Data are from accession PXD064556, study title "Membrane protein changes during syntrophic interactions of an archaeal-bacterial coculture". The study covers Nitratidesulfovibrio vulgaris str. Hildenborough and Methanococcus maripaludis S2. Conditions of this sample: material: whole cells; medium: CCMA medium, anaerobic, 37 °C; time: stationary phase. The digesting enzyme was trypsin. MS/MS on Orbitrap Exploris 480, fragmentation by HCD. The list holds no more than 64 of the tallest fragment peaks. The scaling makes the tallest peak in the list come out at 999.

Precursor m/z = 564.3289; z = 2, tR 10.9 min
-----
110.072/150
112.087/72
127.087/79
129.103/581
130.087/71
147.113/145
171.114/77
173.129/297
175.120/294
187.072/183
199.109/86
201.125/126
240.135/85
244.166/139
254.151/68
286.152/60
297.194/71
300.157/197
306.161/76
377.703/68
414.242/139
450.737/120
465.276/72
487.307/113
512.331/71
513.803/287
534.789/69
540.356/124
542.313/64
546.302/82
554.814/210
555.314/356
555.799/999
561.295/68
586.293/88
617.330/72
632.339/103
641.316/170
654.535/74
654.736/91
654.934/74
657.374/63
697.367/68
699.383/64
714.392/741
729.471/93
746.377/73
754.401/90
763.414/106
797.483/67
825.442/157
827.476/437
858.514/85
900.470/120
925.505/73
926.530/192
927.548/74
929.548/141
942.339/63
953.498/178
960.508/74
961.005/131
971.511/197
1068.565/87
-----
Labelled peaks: y1-H2O = 129.103 | y1-NH3 = 130.087 | y1 = 147.113 | a2 = 171.114 | b2 = 199.109 | y9++ = 465.276 | y10++ = 513.803 | precursor-H2O++ = 555.314 | y7 = 729.471 | y8 = 858.514 | y9 = 929.548
Possible sequences:
- TPAEALKAAQK (0.90)
Modified residues: none | Molecular formula: C49H86N14O16 | Calculated mass: 1126.6346 Da | Precursor mass error: +7.6 ppm | Protein: ABC transporter, periplasmic substrate-binding protein (DVU_3162, Q725I7) | Location: 410-420 | Organism: Nitratidesulfovibrio vulgaris | Residues whose order the peaks leave open: A5-Q10